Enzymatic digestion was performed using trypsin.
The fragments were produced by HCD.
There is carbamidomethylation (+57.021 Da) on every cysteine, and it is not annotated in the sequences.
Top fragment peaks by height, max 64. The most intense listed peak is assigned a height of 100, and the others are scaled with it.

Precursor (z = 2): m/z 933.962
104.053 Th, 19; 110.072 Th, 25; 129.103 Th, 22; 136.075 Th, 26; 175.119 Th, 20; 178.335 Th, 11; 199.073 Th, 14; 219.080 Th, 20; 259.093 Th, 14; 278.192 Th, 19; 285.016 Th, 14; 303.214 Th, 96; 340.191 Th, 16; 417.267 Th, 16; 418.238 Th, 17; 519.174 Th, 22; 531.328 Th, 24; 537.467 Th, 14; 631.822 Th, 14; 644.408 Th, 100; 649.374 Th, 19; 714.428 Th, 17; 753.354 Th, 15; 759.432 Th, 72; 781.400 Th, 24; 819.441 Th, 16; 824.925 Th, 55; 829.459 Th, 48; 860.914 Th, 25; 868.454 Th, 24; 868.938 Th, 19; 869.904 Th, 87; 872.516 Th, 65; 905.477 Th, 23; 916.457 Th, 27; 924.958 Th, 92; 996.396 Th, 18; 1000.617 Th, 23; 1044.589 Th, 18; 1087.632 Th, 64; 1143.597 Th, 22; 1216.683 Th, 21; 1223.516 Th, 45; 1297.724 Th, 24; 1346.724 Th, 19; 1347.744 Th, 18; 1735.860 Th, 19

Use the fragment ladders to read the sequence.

Precursor record: m/z 933.962 | charge 2+ | neutral mass 1865.909 Da.

Reading from the C-terminal end, the y series starts at water plus a proton (19.018):
y2 303.214: +284.196 = maybe K + R; order not shown
y3 418.238: +115.024 = D
y4 531.328: +113.090 = L/I
y5 644.408: +113.080 = L/I
y6 759.432: +115.024 = D
y7 872.516: +113.084 = L/I
y8 1000.617: +128.101 = K
y9 1087.632: +87.015 = S
y10 1216.683: +129.051 = E
y? 1735.860: +519.177 = unidentified residues
From the last y ion to the whole peptide (MH+): 131.06 = M

b ions: N-terminus first, starting mass one proton (1.007):
b2 219.080: +218.073 = maybe A + M(+15.99), or M + S; order not shown
b? 1223.516: +1004.436 = unidentified residues

Between the cleavages of b 219.080 and y 1735.860, by the precursor mass: 87.02 = S
Between the cleavages of b 219.080 and y 1216.683, by the precursor mass: 432.16 = unidentified residues

These singly charged ions give only part of the sequence: MS[432.16]ESKLDLLD[284.196]. Mass does not tell L from I, so L stands for either.

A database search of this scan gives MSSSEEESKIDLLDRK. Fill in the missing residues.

SSEE weighs 432.149, for the gap of 432.16.
RK weighs 284.196, for the gap of 284.196.
Total: 1865.904 Da calculated, 1865.909 Da from the precursor.

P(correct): 0.99
What each peak is: {"104.053": "immonium M", "129.103": "y1-18", "219.080": "b2", "259.093": "internal EE", "303.214": "y2", "418.238": "y3", "531.328": "y4", "644.408": "y5", "759.432": "y6", "781.400": "y13^2", "824.925": "y14^2", "860.914": "b15^2", "868.454": "y15^2", "872.516": "y7", "924.958": "precursor-18^2", "1000.617": "y8", "1087.632": "y9", "1216.683": "y10", "1223.516": "b11", "1735.860": "y15"}